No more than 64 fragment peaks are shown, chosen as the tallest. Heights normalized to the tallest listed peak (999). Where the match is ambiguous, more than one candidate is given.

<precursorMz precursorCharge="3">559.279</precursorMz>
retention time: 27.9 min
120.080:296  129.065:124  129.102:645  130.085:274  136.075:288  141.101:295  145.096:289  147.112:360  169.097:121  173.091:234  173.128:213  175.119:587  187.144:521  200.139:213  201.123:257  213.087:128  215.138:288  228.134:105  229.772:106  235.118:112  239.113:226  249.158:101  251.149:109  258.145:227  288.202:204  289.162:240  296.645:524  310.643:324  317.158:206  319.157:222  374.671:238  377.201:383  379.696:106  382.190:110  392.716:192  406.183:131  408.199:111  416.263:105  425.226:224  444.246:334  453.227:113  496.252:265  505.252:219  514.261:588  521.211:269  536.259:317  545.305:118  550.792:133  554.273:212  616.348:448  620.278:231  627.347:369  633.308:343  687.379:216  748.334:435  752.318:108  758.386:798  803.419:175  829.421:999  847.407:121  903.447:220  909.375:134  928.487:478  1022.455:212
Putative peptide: DPHGNVQVAMIHTEK
Est. probability: 99%
Modified residues: none | Intensity explained: 48% | Bond coverage: 10 of 14 | From protein: Pyrophosphate--fructose 6-phosphate 1-phosphotransferase (TGGT1_226960, A0A125YKV5) | Residues: 424-438 | Species: Toxoplasma gondii | Precursor neutral mass: 1674.815 Da | Order taken from the database: D1-P2, H3-N5, T13-E14
Assignments:
120.080:296[unknown]  129.065:124[unknown]  129.102:645[y(1)-H2O+]  130.085:274[y(1)-NH3+]  136.075:288[unknown]  141.101:295[unknown]  145.096:289[unknown]  147.112:360[y(1)+]  169.097:121[unknown]  173.091:234[unknown]  173.128:213[unknown]  175.119:587[unknown]  187.144:521[unknown]  200.139:213[unknown]  201.123:257[unknown]  213.087:128[b(2)+]  215.138:288[unknown]  228.134:105[unknown]  229.772:106[unknown]  235.118:112[unknown]  239.113:226[unknown]  249.158:101[unknown]  251.149:109[unknown]  258.145:227[y(2)-H2O+]  288.202:204[unknown]  289.162:240[unknown]  296.645:524[unknown]  310.643:324[b(6)++]  317.158:206[unknown]  319.157:222[unknown]  374.671:238[b(7)++]  377.201:383[y(3)+]  379.696:106[y(6)++]  382.190:110[int(MIH)]  392.716:192[unknown]  406.183:131[int(PHGN)]  408.199:111[int(HGNV)]  416.263:105[unknown]  425.226:224[unknown]  444.246:334[unknown]  453.227:113[int(AMIH)]  496.252:265[y(4)-H2O+]  505.252:219[int(PHGNV)]  514.261:588[y(4)+]  521.211:269[b(5)+]  536.259:317[unknown]  545.305:118[unknown]  550.792:133[unknown]  554.273:212[unknown]  616.348:448[unknown]  620.278:231[b(6)+]  627.347:369[y(5)+]  633.308:343[int(PHGNVQ)]  687.379:216[unknown]  748.334:435[b(7)+]  752.318:108[unknown]  758.386:798[y(6)+]  803.419:175[unknown]  829.421:999[y(7)+]  847.407:121[b(8)+]  903.447:220[unknown]  909.375:134[unknown]  928.487:478[y(8)+]  1022.455:212[unknown]

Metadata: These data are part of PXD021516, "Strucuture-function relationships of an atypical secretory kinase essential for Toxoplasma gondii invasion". The sample comes from Toxoplasma gondii GT1. Proteolysis was carried out with trypsin. Tandem mass spectra were obtained on Q Exactive Plus.